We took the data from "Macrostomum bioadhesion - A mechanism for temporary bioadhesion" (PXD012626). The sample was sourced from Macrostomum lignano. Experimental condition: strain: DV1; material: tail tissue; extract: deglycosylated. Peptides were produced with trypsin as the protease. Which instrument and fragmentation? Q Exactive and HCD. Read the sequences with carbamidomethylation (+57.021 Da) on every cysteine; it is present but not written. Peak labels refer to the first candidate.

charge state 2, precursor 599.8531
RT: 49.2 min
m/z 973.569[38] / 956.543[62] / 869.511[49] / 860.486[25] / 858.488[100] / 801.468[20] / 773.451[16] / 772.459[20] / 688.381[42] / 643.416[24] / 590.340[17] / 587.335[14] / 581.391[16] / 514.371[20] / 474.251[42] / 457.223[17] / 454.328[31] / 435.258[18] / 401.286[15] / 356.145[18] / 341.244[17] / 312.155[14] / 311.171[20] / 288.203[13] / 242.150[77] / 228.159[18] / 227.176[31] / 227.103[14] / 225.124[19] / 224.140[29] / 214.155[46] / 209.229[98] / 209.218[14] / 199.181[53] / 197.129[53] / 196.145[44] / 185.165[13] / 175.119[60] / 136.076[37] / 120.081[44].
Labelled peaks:
175.119 → y1 +R
474.251 → y4 +PMA
587.335 → y5 +L
688.381 → y6 +T
801.468 → y7 +L
858.488 → y8 +G
242.150 → b3 +GAI
457.223 → y4-NH3
224.140 → b3-H2O
214.155 → a3
Top hit: GAIVGLTLPMAR
Probability: 0.99
Modifications: none
Calculated monoisotopic mass: 1197.6904 Da
Precursor error: +1.1 ppm
Explained intensity: 34%
Bonds covered: 7 of 11
Precursor neutral mass: 1197.692 Da
Likely co-fragmented peptide: QLSPEELLLR, charge 2, m/z 599.35; its peaks: y2 288.203, y3 401.286, y4 514.371, y5 643.416, y6 772.459, y7 869.511, y8 956.543